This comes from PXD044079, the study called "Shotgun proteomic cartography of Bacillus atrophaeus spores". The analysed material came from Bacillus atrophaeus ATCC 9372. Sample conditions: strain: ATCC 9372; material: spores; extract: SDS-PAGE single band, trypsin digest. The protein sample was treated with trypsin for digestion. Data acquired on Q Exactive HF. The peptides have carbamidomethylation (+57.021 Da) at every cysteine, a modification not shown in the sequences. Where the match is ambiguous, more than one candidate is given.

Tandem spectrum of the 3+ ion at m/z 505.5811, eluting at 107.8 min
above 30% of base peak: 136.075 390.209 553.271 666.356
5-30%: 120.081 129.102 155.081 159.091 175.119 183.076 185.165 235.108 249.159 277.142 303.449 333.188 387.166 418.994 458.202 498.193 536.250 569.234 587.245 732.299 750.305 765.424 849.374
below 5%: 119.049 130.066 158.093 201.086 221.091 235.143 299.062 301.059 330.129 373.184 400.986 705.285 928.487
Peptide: EAEWAYVIYGSAR
How sure: 99%
Alternatives: none close
Modifications: none
Mass error: +0.9 ppm
Intensity explained: 84%
Bonds covered: 9 of 12
Protein match: Oxalate decarboxylase (BATR1942_14555, A0ABN3ZFJ5)
Organism: Bacillus atrophaeus
Fragment assignments: y1+ 175.119; y3+ 333.188; y4+ 390.209; y5+ 553.271; y5++ 277.142; y6+ 666.356; y7+ 765.424; y8+ 928.487; b2+ 201.086; b3+ 330.129; b5+ 587.245; b6+ 750.305; b7+ 849.374; y1-NH3+ 158.093; y4-NH3+ 373.184; y5-NH3+ 536.250; b2-H2O+ 183.076; b4-H2O+ 498.193; b5-H2O+ 569.234; b6-H2O+ 732.299; internal YG 221.091; internal AY 235.108; internal AEW 387.166; internal AEWA 458.202; Y immonium 136.075; W immonium 159.091